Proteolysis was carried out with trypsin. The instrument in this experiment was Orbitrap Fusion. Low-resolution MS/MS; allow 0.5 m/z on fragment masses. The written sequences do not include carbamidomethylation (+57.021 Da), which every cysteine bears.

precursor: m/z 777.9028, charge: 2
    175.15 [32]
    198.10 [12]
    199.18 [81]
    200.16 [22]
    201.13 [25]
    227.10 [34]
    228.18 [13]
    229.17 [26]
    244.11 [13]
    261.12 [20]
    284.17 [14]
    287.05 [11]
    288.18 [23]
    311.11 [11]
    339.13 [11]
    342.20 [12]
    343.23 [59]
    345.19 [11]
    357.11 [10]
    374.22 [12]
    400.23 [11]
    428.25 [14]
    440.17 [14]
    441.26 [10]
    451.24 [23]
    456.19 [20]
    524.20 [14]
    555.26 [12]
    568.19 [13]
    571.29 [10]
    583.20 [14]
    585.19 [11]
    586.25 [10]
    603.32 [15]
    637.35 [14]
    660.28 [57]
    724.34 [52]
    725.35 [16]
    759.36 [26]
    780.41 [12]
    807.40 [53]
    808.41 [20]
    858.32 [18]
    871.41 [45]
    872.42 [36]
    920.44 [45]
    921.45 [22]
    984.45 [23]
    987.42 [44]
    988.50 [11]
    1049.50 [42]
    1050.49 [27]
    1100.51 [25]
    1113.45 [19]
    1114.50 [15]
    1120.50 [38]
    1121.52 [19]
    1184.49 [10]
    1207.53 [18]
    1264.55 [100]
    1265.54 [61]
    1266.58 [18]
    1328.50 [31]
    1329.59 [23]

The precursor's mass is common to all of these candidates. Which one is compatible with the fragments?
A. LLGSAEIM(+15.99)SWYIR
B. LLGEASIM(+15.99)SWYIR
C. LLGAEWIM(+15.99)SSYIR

A, LLGSAEIM(+15.99)SWYIR. Count the b and y ions that match: 13 for A, 11 for B and 6 for C.

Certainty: almost certain
Assigned peaks: 175.15 [y1], 199.18 [a2], 227.10 [b2], 284.17 [b3], 288.18 [y2], 343.23 [a4], 451.24 [y3], 571.29 [b6], 637.35 [y4], 724.34 [y5], 725.35 [y5 13C], 871.41 [y6], 984.45 [y7], 1113.45 [y8], 1114.50 [y8 13C], 1184.49 [y9], 1328.50 [y11], 1329.59 [y11 13C]